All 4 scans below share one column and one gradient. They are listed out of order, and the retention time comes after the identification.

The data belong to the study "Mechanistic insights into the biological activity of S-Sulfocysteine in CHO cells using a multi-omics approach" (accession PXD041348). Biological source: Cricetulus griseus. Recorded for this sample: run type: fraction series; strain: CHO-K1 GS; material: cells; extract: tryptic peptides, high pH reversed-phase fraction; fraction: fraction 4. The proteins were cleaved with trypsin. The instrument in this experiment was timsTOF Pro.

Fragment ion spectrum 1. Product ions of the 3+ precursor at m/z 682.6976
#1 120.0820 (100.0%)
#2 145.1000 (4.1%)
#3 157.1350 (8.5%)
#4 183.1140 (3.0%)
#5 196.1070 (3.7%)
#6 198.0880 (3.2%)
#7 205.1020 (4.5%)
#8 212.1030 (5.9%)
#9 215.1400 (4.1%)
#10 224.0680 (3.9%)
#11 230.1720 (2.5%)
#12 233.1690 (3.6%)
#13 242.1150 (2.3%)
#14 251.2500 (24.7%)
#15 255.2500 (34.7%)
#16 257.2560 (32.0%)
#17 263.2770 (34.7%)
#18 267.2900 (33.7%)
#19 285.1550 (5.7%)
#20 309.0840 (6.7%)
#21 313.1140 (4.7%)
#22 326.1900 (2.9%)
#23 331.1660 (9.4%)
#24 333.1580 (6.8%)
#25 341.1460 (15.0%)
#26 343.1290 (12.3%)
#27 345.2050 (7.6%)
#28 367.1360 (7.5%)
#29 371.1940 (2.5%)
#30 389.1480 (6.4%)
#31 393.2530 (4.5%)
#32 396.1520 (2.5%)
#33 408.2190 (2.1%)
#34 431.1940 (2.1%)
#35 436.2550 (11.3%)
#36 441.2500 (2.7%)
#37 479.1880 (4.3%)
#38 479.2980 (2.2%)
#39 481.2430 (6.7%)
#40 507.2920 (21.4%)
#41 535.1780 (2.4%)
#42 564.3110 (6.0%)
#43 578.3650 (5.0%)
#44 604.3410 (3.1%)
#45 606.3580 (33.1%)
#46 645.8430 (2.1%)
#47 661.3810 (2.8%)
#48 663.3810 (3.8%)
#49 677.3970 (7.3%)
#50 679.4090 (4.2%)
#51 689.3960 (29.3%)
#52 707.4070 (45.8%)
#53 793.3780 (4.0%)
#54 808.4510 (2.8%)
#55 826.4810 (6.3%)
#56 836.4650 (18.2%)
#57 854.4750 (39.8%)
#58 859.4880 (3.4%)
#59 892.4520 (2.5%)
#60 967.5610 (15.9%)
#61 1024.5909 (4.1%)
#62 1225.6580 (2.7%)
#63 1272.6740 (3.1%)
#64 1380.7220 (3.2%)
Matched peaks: 436.26 -> b1 | 507.29 -> b2 | 606.36 -> b3 | 707.41 -> b4 | 854.48 -> b5 | 967.56 -> b6 | 1024.59 -> b7 | 1225.66 -> b9 | 689.40 -> b4-18 | 836.47 -> b5-18 | 1380.72 -> b11-17 | 479.30 -> a2 | 578.37 -> a3 | 679.41 -> a4 | 826.48 -> a5 | 285.16 -> int(IGN) | 371.19 -> int(IQE) | 120.08 -> imm. F
Putative peptide: (tmtpro)-MAVTFIGNSTAIQELF
Posterior probability: 99%
RT (min): 173.6

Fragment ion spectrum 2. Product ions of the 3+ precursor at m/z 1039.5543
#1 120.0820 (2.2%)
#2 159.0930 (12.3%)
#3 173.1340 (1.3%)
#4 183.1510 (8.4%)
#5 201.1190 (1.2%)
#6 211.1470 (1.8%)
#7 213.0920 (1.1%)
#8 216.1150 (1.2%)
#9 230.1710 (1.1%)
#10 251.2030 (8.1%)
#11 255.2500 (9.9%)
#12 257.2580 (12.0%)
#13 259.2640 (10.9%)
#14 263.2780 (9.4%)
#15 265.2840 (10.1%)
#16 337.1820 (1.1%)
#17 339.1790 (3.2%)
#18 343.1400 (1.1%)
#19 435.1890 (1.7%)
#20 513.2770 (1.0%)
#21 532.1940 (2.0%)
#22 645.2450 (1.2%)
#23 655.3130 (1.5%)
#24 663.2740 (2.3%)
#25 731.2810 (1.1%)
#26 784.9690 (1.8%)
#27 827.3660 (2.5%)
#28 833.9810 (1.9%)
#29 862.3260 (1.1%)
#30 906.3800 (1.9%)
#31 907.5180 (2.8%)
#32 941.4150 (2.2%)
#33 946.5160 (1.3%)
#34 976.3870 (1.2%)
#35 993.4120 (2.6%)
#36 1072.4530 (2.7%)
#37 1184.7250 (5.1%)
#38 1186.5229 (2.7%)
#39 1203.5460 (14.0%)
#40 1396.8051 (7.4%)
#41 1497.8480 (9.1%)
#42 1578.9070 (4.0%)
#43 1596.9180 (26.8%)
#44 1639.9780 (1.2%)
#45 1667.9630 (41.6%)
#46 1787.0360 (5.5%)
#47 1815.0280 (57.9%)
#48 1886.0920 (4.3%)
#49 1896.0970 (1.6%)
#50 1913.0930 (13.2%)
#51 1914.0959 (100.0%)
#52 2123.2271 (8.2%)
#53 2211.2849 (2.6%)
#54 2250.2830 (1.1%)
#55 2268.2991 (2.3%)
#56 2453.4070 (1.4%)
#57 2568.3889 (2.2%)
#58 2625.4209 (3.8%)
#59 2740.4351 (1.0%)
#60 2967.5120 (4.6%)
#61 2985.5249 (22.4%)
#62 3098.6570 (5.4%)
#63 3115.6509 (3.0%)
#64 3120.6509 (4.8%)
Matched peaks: 663.27 -> y6 | 906.38 -> y8 | 993.41 -> y9 | 1203.55 -> y11 | 1184.73 -> b5 | 1396.81 -> b7 | 1497.85 -> b8 | 1596.92 -> b9 | 1667.96 -> b10 | 1815.03 -> b11 | 1914.10 -> b12 | 2211.28 -> b15 | 2268.30 -> b16 | 2568.39 -> b18 | 2625.42 -> b19 | 2740.44 -> b20 | 2985.52 -> b22 | 976.39 -> y9-17 | 1186.52 -> y11-17 | 1578.91 -> b9-18 | 1896.10 -> b12-18 | 2250.28 -> b16-18 | 2967.51 -> b22-18 | 1787.04 -> a11 | 1886.09 -> a12 | 120.08 -> imm. F | 159.09 -> imm. W
Putative peptide: (tmtpro)-K(tmtpro)IGYNPDTVAFVPISGWNGDNML
Posterior probability: 99%
RT (min): 167.8

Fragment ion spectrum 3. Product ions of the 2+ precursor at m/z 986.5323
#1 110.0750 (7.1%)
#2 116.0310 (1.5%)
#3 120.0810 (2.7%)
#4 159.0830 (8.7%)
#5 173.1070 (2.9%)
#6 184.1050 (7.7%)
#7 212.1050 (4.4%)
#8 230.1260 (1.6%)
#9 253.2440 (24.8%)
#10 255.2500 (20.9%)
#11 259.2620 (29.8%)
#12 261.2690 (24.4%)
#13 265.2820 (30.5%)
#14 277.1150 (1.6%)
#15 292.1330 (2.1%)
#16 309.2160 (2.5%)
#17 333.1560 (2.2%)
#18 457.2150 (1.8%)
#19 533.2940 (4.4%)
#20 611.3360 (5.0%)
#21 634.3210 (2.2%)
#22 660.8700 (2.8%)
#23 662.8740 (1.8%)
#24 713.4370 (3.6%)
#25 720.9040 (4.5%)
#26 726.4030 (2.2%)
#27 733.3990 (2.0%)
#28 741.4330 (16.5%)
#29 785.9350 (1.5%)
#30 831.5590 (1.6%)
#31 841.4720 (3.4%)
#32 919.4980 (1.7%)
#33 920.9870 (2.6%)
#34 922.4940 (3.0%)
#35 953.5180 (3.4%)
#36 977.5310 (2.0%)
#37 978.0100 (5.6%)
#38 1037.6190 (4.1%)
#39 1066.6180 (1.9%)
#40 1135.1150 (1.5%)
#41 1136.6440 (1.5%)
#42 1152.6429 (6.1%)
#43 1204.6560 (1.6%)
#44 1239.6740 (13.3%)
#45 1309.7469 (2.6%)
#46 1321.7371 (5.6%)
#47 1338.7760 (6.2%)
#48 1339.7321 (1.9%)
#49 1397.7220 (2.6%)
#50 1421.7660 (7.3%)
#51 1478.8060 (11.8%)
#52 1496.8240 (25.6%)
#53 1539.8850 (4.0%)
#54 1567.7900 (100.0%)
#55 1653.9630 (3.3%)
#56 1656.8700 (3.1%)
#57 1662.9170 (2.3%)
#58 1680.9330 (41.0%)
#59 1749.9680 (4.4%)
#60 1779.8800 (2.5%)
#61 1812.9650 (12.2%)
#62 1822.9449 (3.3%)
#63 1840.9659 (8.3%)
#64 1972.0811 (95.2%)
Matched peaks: 292.13 -> y2 | 634.32 -> y6 | 733.40 -> y7 | 741.43 -> b3 | 1152.64 -> b7 | 1239.67 -> b8 | 1496.82 -> b11 | 1680.93 -> b13 | 1840.97 -> b14 | 920.99 -> b14^2 | 611.34 -> b8-18^2 | 1321.74 -> b9-17 | 660.87 -> b9-18^2 | 1421.77 -> b10-18 | 1478.81 -> b11-18 | 1662.92 -> b13-18 | 1822.94 -> b14-18 | 713.44 -> a3 | 1812.97 -> a14 | 977.53 -> precursor-18^2 | 978.01 -> precursor-17^2
Putative peptide: (tmtpro)-IWHPNISSVTGAIC(cam)L
Posterior probability: 99%
RT (min): 152.5

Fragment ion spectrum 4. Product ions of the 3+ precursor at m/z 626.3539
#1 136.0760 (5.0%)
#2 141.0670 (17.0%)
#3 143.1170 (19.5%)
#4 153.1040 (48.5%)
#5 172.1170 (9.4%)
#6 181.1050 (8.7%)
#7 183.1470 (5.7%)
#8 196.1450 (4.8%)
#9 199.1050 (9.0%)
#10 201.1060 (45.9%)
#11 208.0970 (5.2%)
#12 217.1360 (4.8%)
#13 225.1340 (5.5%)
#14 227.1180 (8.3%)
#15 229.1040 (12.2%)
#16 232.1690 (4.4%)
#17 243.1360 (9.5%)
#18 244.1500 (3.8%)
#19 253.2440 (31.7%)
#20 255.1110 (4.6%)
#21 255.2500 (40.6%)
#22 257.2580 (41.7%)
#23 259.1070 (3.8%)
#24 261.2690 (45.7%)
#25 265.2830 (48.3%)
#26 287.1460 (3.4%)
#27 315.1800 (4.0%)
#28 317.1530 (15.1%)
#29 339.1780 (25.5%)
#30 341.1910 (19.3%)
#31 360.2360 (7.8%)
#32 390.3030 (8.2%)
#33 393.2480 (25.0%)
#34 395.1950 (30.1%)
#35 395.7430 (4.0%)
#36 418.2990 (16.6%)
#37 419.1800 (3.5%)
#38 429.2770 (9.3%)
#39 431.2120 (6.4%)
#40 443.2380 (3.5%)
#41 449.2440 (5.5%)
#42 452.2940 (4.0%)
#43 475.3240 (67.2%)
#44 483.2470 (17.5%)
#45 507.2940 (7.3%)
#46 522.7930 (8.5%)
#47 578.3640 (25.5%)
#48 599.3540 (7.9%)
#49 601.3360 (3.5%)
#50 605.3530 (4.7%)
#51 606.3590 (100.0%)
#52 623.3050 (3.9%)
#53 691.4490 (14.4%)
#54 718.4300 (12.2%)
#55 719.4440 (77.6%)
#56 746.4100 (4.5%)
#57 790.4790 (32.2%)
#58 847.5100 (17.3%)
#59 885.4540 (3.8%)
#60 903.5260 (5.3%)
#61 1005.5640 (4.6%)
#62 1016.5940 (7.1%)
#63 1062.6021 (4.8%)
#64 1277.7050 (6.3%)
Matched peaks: 601.34 -> y5 | 418.30 -> b1 | 475.32 -> b2 | 606.36 -> b3 | 719.44 -> b4 | 790.48 -> b5 | 847.51 -> b6 | 1005.56 -> b8 | 1062.60 -> b9 | 243.14 -> y2-17 | 390.30 -> a1 | 578.36 -> a3 | 691.45 -> a4
Putative peptide: (tmtpro)-LGMIAGGTGITPMLQL
Posterior probability: 99%
RT (min): 172.7